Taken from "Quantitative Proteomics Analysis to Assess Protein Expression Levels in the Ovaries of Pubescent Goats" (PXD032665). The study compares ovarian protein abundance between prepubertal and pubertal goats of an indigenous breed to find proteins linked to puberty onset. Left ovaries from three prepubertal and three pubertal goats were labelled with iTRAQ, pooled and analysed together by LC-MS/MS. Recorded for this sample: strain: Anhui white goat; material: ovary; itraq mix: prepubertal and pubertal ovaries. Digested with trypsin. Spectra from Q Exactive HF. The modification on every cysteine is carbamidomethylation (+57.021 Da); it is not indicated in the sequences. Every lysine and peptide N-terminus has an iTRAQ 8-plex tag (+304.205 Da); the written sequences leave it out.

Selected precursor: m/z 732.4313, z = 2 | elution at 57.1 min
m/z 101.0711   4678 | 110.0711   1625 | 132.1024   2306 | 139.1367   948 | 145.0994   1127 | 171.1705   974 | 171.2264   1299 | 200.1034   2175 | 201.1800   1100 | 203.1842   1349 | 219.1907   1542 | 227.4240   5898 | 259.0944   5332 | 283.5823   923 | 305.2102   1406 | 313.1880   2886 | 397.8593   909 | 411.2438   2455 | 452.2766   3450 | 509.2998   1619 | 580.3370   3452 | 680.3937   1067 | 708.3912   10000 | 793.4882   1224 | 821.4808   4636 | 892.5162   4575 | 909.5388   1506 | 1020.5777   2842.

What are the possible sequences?
FGAQLAQIQAL
Confidence: high

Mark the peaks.
101.0711 -> Q immonium | 132.1024 -> y1 | 200.1034 -> internal AQ | 305.2102 -> cleaved tag | 313.1880 -> y3-H2O | 452.2766 -> b1 | 509.2998 -> b2 | 580.3370 -> b3 | 708.3912 -> b4 | 793.4882 -> a5 | 821.4808 -> b5 | 892.5162 -> b6 | 1020.5777 -> b7

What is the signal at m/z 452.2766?
At m/z 452.2766 the ion is b1, which denotes the first residue (F), charge 1+.